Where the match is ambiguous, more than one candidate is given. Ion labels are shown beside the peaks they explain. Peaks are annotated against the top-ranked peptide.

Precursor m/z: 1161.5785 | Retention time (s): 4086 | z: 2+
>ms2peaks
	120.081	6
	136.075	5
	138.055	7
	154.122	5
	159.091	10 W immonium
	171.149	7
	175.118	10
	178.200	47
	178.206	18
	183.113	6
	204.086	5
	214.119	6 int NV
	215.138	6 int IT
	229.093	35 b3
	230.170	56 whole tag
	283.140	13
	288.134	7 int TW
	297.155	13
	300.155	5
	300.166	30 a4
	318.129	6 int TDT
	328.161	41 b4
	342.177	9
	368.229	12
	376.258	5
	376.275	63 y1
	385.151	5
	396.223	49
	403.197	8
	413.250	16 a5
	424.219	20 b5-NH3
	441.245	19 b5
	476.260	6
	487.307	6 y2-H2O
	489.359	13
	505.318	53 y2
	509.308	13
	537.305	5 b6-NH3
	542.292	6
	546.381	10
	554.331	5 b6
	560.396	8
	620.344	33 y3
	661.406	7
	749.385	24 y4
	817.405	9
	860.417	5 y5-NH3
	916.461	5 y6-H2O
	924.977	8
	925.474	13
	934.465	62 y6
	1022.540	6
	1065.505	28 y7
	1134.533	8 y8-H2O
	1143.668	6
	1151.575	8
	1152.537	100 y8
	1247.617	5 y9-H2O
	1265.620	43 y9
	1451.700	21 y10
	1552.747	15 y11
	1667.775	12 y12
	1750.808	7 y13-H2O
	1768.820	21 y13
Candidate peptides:
  GGNVLITDTWISMGQEDEK[TMT6plex] (prob. 99%)
PTMs: a TMT 6/10/11-plex tag on K19 | Elemental formula: C97[13C]4H161N24[15N]O35S | Calculated monoisotopic mass: 2321.1412 Da | Precursor error: +0.5 ppm | Matched intensity: 69% | Backbone bonds with an ion: 15 of 18 | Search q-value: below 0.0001 | Organism: Mus musculus | Observed mass: 2321.142 Da | Order not shown by the fragments: G1-N3, G14-Q15

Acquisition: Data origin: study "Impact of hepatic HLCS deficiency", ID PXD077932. The biological source of the sample is Mus musculus. The sample: run type: fraction series; material: liver; genotype: Hlcs floxed; time: 24 h fasted; tmt mix: eGFP-injected control and iCre-injected Hlcs liver knockout; fraction: 16. Proteins were digested with trypsin. The peptide ions were fragmented by HCD; the mass spectrometer was Orbitrap Fusion Lumos.